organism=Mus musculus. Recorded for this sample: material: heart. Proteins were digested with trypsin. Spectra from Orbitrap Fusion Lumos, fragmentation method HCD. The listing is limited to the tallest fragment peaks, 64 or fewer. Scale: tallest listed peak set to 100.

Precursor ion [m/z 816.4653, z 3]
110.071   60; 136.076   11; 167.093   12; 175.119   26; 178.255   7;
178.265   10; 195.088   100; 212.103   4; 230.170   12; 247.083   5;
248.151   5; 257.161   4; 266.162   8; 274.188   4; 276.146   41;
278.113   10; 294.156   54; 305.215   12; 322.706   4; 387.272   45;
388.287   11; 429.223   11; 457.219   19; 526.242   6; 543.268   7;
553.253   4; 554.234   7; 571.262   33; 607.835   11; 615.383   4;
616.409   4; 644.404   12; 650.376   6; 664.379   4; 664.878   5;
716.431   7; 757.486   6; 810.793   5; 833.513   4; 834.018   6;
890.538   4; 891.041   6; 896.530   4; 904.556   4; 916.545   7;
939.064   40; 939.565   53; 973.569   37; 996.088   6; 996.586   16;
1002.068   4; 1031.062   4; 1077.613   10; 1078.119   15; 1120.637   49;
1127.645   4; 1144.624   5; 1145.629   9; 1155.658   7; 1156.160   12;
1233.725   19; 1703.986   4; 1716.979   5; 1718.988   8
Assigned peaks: 110.07 is imm(H); 136.08 is imm(Y); 167.09 is a2+; 175.12 is y1+; 195.09 is b2+; 212.10 is internal NP; 257.16 is y2-NH3+; 266.16 is a3+; 274.19 is y2+; 276.15 is b3-H2O+; 278.11 is internal YN; 294.16 is b3+; 305.22 is intact tag; 387.27 is y3+; 429.22 is a4+; 457.22 is b4+; 543.27 is a5+; 553.25 is b5-H2O+; 554.23 is b5-NH3+; 571.26 is b5+; 607.84 is b8++; 615.38 is y5+; 644.40 is internal PNK[TMTpro]; 664.38 is b9++; 664.88 is b9++ isotope; 716.43 is y6+; 757.49 is internal PNK[TMTpro]I; 810.79 is precursor-NH3+++; 833.51 is y12++; 834.02 is y12++ isotope; 890.54 is y13++; 891.04 is y13++ isotope; 904.56 is internal PNK[TMTpro]IF; 916.55 is y8+; 939.06 is y14++; 939.57 is y14++ isotope; 973.57 is y9+; 996.09 is y15++; 1031.06 is b16++; 1077.61 is y16++; 1078.12 is y16++ isotope; 1120.64 is y10+; 1155.66 is y18++; 1156.16 is y18++ isotope; 1233.73 is y11+
Proposed sequence: HGVYNPNK[TMTpro]IFGVTTLDIVR - very strong, 99%
Mods: a TMTpro tag on K8
Molecular formula: C106[13C]7H180N28[15N]2O30
Calculated mass: 2446.3657 Da
Mass error: +3.4 ppm
Intensity explained: 86%
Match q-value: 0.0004
Protein's organism: Mus musculus
Observed mass: 2446.374 Da
Stretches of unproven order: V12-T13, L15-D16